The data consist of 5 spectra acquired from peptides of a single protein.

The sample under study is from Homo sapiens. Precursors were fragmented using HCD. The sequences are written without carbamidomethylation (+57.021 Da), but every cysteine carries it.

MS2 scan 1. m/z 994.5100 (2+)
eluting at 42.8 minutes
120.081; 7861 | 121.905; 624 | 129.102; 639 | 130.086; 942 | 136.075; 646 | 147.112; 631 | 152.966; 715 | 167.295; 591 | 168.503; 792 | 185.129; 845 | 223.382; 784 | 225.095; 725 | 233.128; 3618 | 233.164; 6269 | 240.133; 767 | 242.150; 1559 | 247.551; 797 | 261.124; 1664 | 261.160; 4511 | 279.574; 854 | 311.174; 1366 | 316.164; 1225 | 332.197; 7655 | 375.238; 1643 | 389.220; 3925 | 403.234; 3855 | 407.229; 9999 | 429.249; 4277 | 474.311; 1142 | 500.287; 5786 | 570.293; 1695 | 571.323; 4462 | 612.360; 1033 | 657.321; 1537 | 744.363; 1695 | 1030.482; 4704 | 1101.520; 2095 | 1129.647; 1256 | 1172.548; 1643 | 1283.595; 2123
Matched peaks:
  147.11 y(1)
  407.23 y(3)
  570.29 y(4)
  657.32 y(5)
  744.36 y(6)
  1030.48 y(9)
  1101.52 y(10)
  1172.55 y(11)
  261.16 b(2)
  332.20 b(3)
  403.23 b(4)
  129.10 y(1)-H2O
  130.09 y(1)-NH3
  389.22 y(3)-H2O
  1283.60 y(12)-NH3
  571.32 b(6)-H2O
  233.16 a(2)
  375.24 a(4)
  185.13 int IA
  233.13 int YP-CO
  242.15 int AAV
  261.12 int YP
  120.08 imm F
  136.08 imm Y
Candidates:
1. FIAAVSVQAAGTQSSYPYK	firm, 99%

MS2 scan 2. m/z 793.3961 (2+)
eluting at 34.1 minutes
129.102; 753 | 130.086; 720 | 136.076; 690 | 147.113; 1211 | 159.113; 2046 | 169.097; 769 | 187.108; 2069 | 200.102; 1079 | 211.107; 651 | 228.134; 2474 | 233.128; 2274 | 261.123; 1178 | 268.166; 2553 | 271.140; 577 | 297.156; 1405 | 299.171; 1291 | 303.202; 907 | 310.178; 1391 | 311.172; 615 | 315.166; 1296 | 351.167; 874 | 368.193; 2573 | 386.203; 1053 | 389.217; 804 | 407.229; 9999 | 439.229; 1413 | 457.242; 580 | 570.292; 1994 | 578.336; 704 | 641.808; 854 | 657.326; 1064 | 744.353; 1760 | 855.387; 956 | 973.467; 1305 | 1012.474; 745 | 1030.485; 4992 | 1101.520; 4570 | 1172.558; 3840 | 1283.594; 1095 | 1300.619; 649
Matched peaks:
  147.11 y(1)
  310.18 y(2)
  407.23 y(3)
  570.29 y(4)
  657.33 y(5)
  744.35 y(6)
  973.47 y(8)
  1030.49 y(9)
  1101.52 y(10)
  1172.56 y(11)
  1300.62 y(12)
  187.11 b(2)
  129.10 y(1)-H2O
  130.09 y(1)-NH3
  389.22 y(3)-H2O
  855.39 y(7)-NH3
  1012.47 y(9)-H2O
  1283.59 y(12)-NH3
  641.81 y(12)-H2O²⁺
  169.10 b(2)-H2O
  268.17 b(3)-H2O
  159.11 a(2)
  200.10 int QA
  228.13 int VQ
  233.13 int YP-CO
  261.12 int YP
  271.14 int QAA
  297.16 int SVQ-H2O
  299.17 int VQA
  315.17 int SVQ
  386.20 int SVQA
  136.08 imm Y
Candidates:
1. VSVQAAGTQSSYPYK	firm, 99%

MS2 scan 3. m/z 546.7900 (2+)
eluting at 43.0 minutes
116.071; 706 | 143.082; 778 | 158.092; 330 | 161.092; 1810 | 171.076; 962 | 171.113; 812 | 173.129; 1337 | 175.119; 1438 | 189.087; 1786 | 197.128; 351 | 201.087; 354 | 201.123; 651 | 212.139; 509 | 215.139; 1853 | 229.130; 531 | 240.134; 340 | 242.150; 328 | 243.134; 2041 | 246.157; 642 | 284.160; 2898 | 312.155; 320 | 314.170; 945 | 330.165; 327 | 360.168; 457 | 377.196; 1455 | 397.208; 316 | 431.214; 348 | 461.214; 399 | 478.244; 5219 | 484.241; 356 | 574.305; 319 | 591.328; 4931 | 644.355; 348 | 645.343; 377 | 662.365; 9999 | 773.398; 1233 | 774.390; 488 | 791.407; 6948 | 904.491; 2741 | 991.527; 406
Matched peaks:
  175.12 y(1)
  246.16 y(2)
  377.20 y(3)
  478.24 y(4)
  591.33 y(5)
  662.37 y(6)
  791.41 y(7)
  904.49 y(8)
  991.53 y(9)
  189.09 b(2)
  431.21 b(4)
  158.09 y(1)-NH3
  229.13 y(2)-NH3
  360.17 y(3)-NH3
  461.21 y(4)-NH3
  574.31 y(5)-NH3
  644.36 y(6)-H2O
  645.34 y(6)-NH3
  773.40 y(7)-H2O
  171.08 b(2)-H2O
  284.16 b(3)-H2O
  484.24 b(5)-H2O
  161.09 a(2)
  173.13 int SL-CO
  197.13 int LT-H2O
  201.09 int EA
  201.12 int SL
  215.14 int LT
  243.13 int LE
  312.16 int SLE-H2O
  314.17 int LEA
  330.17 int SLE
Candidates:
1. TSLEALTMAR	firm, 99%

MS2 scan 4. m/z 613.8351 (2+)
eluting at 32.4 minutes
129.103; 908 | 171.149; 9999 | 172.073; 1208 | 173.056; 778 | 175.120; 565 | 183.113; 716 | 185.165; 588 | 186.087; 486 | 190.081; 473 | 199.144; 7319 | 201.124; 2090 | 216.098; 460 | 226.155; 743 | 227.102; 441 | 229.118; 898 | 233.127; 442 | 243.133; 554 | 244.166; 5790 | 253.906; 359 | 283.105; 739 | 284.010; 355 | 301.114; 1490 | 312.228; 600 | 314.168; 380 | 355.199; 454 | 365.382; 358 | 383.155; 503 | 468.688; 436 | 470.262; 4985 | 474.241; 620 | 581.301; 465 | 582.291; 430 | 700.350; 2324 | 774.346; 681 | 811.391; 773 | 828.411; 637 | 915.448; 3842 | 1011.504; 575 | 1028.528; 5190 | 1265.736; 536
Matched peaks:
  244.17 y(2)
  470.26 y(4)
  700.35 y(6)
  828.41 y(7)
  915.45 y(8)
  1028.53 y(9)
  199.14 b(2)
  312.23 b(3)
  129.10 y(1)-H2O
  226.16 y(2)-H2O
  355.20 y(3)-H2O
  811.39 y(7)-NH3
  1011.50 y(9)-NH3
  171.15 a(2)
  183.11 int LS-H2O
  201.12 int LS
  216.10 int SQ
  227.10 int EP
Candidates:
1. VVLSQTEPEPK	firm, 99%

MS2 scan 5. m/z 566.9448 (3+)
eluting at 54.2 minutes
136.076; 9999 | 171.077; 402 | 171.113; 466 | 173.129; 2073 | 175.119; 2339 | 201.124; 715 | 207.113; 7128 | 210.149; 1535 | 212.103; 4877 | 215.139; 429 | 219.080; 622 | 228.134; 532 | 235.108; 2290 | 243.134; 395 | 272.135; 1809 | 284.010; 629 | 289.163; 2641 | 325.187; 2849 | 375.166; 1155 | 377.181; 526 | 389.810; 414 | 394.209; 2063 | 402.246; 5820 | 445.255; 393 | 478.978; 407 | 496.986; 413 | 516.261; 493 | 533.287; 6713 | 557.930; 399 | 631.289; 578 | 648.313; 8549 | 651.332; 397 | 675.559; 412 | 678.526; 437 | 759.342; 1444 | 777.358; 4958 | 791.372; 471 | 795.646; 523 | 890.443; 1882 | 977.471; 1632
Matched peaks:
  175.12 y(1)
  289.16 y(2)
  402.25 y(3)
  533.29 y(4)
  648.31 y(5)
  777.36 y(6)
  890.44 y(7)
  977.47 y(8)
  651.33 y(11)²⁺
  235.11 b(2)
  272.14 y(2)-NH3
  516.26 y(4)-NH3
  631.29 y(5)-NH3
  759.34 y(6)-H2O
  791.37 b(7)-H2O
  207.11 a(2)
  173.13 int LS-CO
  201.12 int LS
  212.10 int PN
  215.14 int LE-CO
  228.13 int NL
  243.13 int LE
  325.19 int PNL
  375.17 int YPN
  136.08 imm Y
Candidates:
1. AYYPNLSLEDMLNR	firm, 99%

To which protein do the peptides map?
Ribokinase (RBKS, Q9H477).

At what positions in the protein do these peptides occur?
TSLEALTMAR (159-168), VVLSQTEPEPK (242-252), AYYPNLSLEDMLNR (280-293), FIAAVSVQAAGTQSSYPYK (296-314), VSVQAAGTQSSYPYK (300-314).

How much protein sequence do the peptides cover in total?
Sequence coverage: 54/322 residues, 17%.